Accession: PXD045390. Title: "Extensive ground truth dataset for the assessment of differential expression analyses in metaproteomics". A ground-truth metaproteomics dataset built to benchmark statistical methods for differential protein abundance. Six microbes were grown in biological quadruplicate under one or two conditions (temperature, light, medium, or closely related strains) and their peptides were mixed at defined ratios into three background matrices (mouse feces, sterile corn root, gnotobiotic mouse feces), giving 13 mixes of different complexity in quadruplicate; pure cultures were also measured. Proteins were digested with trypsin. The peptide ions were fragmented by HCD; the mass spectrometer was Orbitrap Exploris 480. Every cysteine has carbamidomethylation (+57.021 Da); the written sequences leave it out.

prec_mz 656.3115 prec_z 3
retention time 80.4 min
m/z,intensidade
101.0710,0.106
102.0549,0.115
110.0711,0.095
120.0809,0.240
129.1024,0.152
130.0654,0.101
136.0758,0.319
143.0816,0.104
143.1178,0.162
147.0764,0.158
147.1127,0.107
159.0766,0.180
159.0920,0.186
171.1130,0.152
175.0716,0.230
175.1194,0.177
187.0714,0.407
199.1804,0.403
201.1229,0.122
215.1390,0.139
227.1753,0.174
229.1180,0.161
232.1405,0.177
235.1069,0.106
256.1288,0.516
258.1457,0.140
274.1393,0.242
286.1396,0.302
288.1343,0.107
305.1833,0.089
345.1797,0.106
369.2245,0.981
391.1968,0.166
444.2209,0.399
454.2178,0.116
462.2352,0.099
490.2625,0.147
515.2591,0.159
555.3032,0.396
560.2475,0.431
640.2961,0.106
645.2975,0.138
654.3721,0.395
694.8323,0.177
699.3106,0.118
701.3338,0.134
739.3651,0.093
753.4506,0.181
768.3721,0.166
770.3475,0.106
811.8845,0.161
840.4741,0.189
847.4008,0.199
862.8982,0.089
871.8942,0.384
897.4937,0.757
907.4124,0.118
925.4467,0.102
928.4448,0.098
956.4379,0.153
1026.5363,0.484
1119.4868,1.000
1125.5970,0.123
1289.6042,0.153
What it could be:
- SSVASFVGIPDHAAYCASK 0.99
PTMs: only the fixed ones; Calculated monoisotopic mass: 1965.9255 Da; Error: -6.5 ppm; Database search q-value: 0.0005; Precursor neutral mass: 1965.913 Da
Peak assignments:
ion	m/z
y10	1119.4868
b3-H2O	256.1288
y10^2	560.2475
imm Y	136.0758
b3	274.1393
imm F	120.0809
b2	175.0716
y16^2	847.4008
y13^2	694.8323
int. SFVG	391.1968
y14^2	768.3721
y15^2	811.8845
a2	147.0764
y12	1289.6042
y1-H2O	129.1024
int. SVA	258.1457
y12^2	645.2975
y6	699.3106
y8	907.4124
y1	147.1127
y7	770.3475
b4	345.1797
imm H	110.0711
y3	305.1833